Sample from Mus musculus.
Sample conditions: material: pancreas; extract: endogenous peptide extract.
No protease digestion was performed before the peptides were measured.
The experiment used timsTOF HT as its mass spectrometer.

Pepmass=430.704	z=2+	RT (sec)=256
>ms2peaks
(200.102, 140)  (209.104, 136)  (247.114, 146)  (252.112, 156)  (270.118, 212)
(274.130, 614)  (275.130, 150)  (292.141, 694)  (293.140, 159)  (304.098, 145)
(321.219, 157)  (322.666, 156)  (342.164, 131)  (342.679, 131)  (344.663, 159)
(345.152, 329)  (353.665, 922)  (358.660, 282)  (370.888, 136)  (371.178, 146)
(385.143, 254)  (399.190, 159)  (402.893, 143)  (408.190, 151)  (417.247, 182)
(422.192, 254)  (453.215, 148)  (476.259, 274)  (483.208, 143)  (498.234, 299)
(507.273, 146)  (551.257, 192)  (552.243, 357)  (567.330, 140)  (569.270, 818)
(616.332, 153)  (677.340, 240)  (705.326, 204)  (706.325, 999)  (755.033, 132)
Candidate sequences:
  GPHAIDNH 99%
Mods: none | Share of listed intensity explained: 64% | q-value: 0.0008 | Protein: Galanin peptides (Gal, P47212) | Residues: 44-51 | Neutral mass: 859.393 Da
Matched peaks: {"270.118": "y2", "385.143": "y3", "498.234": "y4", "569.270": "y5", "706.325": "y6", "353.665": "y6++", "292.141": "b3", "476.259": "b5", "705.326": "b7", "551.257": "y5-H2O", "552.243": "y5-NH3", "344.663": "y6-H2O++", "345.152": "y6-NH3++", "274.130": "b3-H2O", "422.192": "p-NH3++", "209.104": "HA internal"}